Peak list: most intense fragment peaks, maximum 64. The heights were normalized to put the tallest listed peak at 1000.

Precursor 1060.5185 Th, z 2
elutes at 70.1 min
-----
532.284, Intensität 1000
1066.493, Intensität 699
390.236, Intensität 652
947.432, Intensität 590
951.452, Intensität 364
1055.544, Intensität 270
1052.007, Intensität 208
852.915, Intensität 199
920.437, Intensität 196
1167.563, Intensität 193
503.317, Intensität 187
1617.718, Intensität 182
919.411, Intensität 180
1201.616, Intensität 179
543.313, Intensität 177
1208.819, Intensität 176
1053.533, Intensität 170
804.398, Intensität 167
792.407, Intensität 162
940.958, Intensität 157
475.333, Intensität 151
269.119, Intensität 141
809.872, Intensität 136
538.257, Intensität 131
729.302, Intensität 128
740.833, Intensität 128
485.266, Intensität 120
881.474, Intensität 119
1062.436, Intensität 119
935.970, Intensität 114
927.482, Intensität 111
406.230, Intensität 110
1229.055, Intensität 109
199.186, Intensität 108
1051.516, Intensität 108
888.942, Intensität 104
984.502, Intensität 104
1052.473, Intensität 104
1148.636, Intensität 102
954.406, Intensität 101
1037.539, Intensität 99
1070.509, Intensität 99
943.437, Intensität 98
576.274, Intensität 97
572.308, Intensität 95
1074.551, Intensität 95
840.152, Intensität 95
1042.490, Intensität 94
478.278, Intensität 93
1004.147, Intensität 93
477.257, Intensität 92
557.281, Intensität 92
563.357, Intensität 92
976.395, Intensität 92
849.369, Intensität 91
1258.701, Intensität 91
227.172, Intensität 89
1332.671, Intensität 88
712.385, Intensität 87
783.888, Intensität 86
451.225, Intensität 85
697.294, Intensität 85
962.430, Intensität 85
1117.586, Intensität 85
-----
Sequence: LIYISSDYVFDGTNPPYR, 90%
Monoisotopic mass: 2119.0262 Da; Mass error: -1.8 ppm; Cleavages seen: 8 of 17; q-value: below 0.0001; Neutral mass: 2119.022 Da; Termini: one end was not made by the enzyme; Order not fixed by the main ion series: S5-D7, Y8-V9, G12-N14, P15-R18
Identified fragments: 532.284 -> y4; 804.398 -> y7; 919.411 -> y8; 1066.493 -> y9; 1617.718 -> y14; 947.432 -> y16 2+; 227.172 -> b2; 390.236 -> b3; 503.317 -> b4; 792.407 -> b7; 1201.616 -> b10; 1051.516 -> p-H2O 2+; 1052.007 -> p-NH3 2+

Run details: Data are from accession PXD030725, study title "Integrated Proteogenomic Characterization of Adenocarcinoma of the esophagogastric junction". Sample organism: Homo sapiens. Recorded for this sample: material: esophagogastric junction tissue. Digestion: trypsin. MS/MS acquired on autoflex.